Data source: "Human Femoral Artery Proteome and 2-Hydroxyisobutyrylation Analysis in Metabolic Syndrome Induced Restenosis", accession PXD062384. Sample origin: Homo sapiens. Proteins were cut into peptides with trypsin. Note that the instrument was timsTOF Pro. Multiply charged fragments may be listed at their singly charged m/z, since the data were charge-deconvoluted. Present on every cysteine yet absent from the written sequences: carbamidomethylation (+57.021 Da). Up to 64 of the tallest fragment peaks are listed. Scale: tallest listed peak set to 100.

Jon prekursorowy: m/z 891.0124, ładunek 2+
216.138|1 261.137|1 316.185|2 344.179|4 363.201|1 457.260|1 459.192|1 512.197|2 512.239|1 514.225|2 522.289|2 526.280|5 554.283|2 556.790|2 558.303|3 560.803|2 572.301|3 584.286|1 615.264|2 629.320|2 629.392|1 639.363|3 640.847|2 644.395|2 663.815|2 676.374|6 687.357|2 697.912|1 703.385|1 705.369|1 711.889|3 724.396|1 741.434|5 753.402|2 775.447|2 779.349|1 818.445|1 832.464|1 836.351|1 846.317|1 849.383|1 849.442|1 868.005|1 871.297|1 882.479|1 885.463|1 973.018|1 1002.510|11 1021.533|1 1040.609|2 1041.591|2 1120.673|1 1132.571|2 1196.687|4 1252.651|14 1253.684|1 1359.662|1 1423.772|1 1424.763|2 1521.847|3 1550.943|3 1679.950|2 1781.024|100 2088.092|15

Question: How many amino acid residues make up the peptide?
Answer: 16 residues long.

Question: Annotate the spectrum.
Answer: a3 (316.185); b3 (344.179); b4 (457.260); internal PGIED (512.239); b10-NH3(2+) (560.803); y6 (644.395); b12(2+) (676.374); b13(2+) (711.889); b6-NH3 (724.396); b6 (741.434); y10 (1040.609); y11 (1196.687); b11 (1252.651); b14 (1521.847); y14 (1550.943); y15 (1679.950); precursor (1781.024)

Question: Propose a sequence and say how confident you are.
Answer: TELLQRPGIEDVAVLK
How sure: 99%
Close rivals: none found

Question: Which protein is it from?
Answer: Early endosome antigen 1 (EEA1, Q15075), residues 212 to 227.